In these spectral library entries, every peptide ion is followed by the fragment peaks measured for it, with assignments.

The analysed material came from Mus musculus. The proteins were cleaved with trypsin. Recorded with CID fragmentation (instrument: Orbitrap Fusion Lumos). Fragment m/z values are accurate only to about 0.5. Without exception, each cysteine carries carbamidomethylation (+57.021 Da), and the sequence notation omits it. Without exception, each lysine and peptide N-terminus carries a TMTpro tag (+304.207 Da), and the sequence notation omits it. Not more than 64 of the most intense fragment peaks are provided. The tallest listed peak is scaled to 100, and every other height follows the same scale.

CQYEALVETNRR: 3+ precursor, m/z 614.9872
273.9 6
356.9 3
362.4 4
364.7 3
443.4 14 b4++
451.2 4
465.3 4 b1
468.3 6
473.9 4
478.9 5
479.9 22 y8++
486.2 4
501.4 6
502.1 3
508.3 4
529.3 7
535.6 3
546.3 7 y4
551.2 9
558.4 5
584.8 6
587.2 4
593.5 17 b2
597.1 4
597.5 4
600.4 3
603.2 14
606.3 11
608.8 4
609.4 9 p-H2O+++
632.2 3
647.9 3
658.0 5
658.6 3
659.3 3
735.6 3
756.2 4
757.3 10 b10++ or y6-NH3
774.7 3
796.6 4
805.6 3
807.5 3
833.2 9
833.9 5
835.1 6 b11++
835.6 5
836.2 7
841.7 100
842.5 53
843.4 8
844.2 29
844.9 36
846.0 9
855.2 3
855.9 6
856.5 5
857.6 5
871.2 4
885.4 6 b4
886.4 3 b4 M+1
956.4 5 b5
957.4 4
1069.4 5
1074.6 3
Estimated probability: 99%